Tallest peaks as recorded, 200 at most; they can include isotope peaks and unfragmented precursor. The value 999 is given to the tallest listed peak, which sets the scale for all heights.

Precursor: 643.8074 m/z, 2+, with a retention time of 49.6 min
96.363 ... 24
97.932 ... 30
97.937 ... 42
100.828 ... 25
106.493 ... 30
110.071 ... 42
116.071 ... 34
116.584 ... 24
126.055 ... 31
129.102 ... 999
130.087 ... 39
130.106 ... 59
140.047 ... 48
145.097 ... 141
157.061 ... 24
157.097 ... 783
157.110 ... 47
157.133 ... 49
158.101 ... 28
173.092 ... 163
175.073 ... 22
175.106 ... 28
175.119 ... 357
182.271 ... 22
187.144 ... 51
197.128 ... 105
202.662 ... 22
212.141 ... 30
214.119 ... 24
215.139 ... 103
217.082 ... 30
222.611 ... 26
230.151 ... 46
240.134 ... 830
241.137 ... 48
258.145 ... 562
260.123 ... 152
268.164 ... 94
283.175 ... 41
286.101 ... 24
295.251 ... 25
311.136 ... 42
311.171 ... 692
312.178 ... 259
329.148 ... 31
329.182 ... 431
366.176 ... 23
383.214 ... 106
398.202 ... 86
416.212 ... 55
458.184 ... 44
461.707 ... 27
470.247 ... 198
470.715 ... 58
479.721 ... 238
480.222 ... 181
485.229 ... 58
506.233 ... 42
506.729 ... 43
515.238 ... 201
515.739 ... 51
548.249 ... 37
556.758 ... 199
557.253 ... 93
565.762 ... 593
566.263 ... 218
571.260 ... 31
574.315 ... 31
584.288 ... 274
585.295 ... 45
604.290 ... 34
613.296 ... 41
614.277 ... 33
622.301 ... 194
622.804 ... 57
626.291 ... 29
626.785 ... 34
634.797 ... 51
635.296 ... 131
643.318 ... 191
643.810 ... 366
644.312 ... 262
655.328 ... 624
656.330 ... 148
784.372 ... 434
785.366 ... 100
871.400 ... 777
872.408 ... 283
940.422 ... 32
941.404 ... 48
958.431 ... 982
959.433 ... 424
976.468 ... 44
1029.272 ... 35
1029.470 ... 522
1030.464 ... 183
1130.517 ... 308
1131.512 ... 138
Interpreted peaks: y1 +R 175.119, y2 +H 312.178, y3 +A 383.214, y4 +S 470.247, y5 +N 584.288, y6 +A 655.328, y7 +E 784.372, y8 +S 871.400, y9 +S 958.431, y9^2 479.721, y10 +A 1029.470, y10^2 515.238, y11 +T 1130.517, y11^2 565.762, b1 +[+43.0058]-I 157.097, b2 +T 258.145, b3 +A 329.182, b4 +S 416.212, b11^2 556.758, y1-H2O 157.110, y9-H2O 940.422, y9-NH3 941.404, y9-H2O^2 470.715, y10-H2O^2 506.233, y10-NH3^2 506.729, y11-NH3^2 557.253, b2-H2O 240.134, b3-H2O 311.171, b4-H2O 398.202, b5-H2O 485.229, b6-H2O 614.277, a1 129.102, a2 230.151, parent-H2O^2 634.797, parent-NH3^2 635.296, parent^2 643.810, internal-TA-CO 145.097, internal-SS-H2O 157.061, internal-TA 173.092, internal-SS 175.073, internal-SE 217.082, internal-TAS 260.123, immonium H 110.071, a1 isotope 130.106, b1 isotope 158.101, b2-H2O isotope 241.137, y9^2 isotope 480.222, y10^2 isotope 515.739, y11^2 isotope 566.263, y5 isotope 585.295, parent^2 isotope 644.312, y6 isotope 656.330, y8 isotope 872.408, y9 isotope 959.433, y11 isotope 1131.512
Call: [+43.0058]-ITASSEANSAHR
Confidence: 90%
Formula: C50H83N19O21
Precursor error: -0.7 ppm
Share of listed intensity explained: 87%
Cleavages seen: 11 of 11
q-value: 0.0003
Taxon: Nematostella vectensis
Residues the ladder does not order: none

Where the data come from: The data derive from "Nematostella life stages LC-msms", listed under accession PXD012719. organism=Nematostella vectensis. Proteolysis: trypsin. These are HCD spectra acquired on Q Exactive.